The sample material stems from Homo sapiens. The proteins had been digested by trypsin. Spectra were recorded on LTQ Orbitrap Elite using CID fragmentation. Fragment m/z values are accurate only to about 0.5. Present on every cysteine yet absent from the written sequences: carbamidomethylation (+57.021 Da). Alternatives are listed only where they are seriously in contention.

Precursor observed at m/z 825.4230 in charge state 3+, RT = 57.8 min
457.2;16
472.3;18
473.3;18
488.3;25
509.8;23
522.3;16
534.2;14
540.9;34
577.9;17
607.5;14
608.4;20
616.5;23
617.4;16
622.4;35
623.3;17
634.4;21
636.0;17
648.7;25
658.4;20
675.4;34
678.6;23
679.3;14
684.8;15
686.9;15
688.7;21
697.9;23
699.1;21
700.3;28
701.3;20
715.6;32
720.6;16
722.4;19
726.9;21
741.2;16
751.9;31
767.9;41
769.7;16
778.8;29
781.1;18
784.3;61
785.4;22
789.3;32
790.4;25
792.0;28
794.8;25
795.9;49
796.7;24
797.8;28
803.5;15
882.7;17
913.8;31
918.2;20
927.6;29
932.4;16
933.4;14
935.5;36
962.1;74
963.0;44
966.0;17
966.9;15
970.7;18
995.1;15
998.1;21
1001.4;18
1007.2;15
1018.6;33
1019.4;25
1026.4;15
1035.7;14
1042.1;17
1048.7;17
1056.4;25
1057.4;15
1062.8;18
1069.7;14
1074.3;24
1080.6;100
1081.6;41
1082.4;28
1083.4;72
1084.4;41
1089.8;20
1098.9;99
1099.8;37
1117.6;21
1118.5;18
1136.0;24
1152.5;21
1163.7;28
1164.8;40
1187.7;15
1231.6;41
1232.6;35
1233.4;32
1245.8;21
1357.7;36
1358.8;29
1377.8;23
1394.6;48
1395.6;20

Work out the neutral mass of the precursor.
The calculation (m/z − 1.00728) × 3 returns 2473.247 Da.

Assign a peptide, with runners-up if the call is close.
1. FPSRPDNGFVNYPAKPTLYYK	0.99

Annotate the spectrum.
473.3 [y3], 488.3 [b4], 509.8 [b9(2+)], 540.9 [y9(2+)], 616.5 [b11(2+)], 622.4 [y10(2+)], 679.3 [y11(2+)], 697.9 [b12(2+)], 700.3 [b6], 784.3 [y6], 785.4 [y6 isotope], 1001.4 [b9-NH3 or b18(2+)], 1018.6 [b9], 1019.4 [b9 isotope], 1080.6 [y9], 1081.6 [y9 isotope], 1083.4 [b19(2+)], 1117.6 [b10], 1118.5 [b10 isotope], 1164.8 [b20(2+)], 1231.6 [b11], 1232.6 [b11 isotope], 1357.7 [y11], 1358.8 [y11 isotope], 1394.6 [b12], 1395.6 [b12 isotope]